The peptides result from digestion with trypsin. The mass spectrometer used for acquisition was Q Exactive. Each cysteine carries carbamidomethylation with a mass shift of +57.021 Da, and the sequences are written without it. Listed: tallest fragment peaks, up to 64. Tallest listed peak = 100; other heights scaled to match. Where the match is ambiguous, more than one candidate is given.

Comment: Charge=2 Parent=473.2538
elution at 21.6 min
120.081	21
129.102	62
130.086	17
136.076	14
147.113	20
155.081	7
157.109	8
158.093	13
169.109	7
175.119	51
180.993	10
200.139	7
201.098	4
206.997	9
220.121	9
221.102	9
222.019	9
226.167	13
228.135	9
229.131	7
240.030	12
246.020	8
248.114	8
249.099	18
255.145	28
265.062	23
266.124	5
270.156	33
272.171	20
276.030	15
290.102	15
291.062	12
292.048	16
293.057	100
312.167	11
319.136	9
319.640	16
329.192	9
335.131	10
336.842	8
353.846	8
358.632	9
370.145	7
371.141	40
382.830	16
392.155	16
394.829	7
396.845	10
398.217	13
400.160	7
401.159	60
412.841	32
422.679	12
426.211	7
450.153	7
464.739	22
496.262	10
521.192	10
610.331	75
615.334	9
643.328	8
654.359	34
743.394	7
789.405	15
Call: RGPQGFQR (fairly high)
Mods: none
Monoisotopic mass: 944.4940 Da
Precursor mass error: -1.1 ppm
Bonds covered: 5 of 7
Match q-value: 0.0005
Neutral mass: 944.493 Da
Peak assignments:
175.119 y1
464.739 parent-NH3^2+
120.081 imm. F
789.405 y7
158.093 y1-NH3
496.262 b5
615.334 a6
220.121 b4^2+
157.109 y1-H2O
643.328 b6